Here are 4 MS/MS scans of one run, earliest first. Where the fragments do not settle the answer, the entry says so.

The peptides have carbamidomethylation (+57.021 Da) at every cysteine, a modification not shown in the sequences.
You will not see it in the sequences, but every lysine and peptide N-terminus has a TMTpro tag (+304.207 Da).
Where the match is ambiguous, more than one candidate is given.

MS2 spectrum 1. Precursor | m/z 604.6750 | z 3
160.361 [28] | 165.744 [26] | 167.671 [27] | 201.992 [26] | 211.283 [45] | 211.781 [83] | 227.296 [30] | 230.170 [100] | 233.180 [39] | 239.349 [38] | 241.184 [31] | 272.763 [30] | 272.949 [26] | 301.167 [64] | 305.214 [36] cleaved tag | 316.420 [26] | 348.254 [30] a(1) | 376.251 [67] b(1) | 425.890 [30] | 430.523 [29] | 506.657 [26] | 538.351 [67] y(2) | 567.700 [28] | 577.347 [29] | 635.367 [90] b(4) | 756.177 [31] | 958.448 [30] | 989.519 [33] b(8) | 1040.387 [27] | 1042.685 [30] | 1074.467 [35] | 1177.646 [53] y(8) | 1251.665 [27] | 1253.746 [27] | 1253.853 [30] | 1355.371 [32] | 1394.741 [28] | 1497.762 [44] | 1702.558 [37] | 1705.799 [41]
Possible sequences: {"ASTAPGAEERSK": "60%", "anything else": "40%"}
Measured neutral mass: 1811.003 Da

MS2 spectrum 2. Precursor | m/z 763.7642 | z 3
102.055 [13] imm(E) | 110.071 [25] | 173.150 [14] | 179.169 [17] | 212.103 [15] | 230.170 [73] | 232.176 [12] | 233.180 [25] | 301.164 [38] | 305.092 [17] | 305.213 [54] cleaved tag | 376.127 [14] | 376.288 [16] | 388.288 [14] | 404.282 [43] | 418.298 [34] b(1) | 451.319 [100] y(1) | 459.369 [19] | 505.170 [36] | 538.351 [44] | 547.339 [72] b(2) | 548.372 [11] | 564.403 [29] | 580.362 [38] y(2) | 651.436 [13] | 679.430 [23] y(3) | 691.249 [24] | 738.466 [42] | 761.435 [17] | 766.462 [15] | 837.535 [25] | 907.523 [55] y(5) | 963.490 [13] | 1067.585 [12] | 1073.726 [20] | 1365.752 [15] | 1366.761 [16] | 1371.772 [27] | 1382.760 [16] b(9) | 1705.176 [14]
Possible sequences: {"IEPREPNLEPMVEK": "90%"}
Protein match: Protein PRRC2C (PRRC2C, Q9Y520) | Position in protein: 600-613 | Measured neutral mass: 2288.271 Da

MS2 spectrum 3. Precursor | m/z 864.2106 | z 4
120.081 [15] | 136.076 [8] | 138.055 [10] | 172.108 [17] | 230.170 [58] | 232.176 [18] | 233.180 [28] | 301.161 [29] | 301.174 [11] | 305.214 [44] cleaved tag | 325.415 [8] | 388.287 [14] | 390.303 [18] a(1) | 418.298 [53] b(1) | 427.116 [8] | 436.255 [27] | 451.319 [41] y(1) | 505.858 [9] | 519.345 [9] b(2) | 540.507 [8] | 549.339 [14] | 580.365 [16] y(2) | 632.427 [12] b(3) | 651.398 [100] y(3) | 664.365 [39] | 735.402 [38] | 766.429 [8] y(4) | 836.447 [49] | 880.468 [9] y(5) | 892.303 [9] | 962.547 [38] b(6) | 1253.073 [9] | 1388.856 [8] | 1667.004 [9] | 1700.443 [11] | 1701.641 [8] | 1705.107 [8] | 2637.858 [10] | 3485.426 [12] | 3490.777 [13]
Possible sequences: {"ITITNDQNRLTPEEIERM[Oxidation]VNDAEK": "90%"}
Protein match: Endoplasmic reticulum chaperone BiP (HSPA5, P11021) | Position in protein: 524-547 | Measured neutral mass: 3452.813 Da

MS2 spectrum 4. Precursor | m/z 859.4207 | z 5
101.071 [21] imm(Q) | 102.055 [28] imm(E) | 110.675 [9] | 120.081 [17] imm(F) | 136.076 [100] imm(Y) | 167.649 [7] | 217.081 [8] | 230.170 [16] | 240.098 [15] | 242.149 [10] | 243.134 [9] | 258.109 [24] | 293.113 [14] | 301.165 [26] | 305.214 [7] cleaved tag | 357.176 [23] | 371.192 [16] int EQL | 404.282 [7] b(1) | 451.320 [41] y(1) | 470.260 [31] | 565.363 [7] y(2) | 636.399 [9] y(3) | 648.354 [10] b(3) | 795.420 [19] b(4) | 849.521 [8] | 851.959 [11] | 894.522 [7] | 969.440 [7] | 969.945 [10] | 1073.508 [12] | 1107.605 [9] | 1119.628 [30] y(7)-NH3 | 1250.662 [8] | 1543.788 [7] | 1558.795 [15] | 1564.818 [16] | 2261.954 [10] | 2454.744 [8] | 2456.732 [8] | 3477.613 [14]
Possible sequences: {"VDEFPLCGHM[Oxidation]VSDEYEQLSSEALEAARICANK": "60%", "anything else": "40%"}
Measured neutral mass: 4292.067 Da

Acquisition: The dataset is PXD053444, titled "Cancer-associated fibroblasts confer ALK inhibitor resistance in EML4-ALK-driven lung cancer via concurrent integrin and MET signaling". The sample originates from Homo sapiens. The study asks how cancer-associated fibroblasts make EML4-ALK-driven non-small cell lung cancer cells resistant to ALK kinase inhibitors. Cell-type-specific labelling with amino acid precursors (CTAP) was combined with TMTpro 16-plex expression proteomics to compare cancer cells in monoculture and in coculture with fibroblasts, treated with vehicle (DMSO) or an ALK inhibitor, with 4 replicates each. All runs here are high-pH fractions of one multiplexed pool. Experimental condition: run type: fraction series; extract: whole proteome (no phospho-enrichment); tmt channels: vehicle (DMSO) or ALK inhibitor (AL1), monoculture or coculture with fibroblasts, 4 replicates each; fraction: 11. Enzyme used for proteolysis: trypsin. MS instrument: Q Exactive | fragmentation: HCD.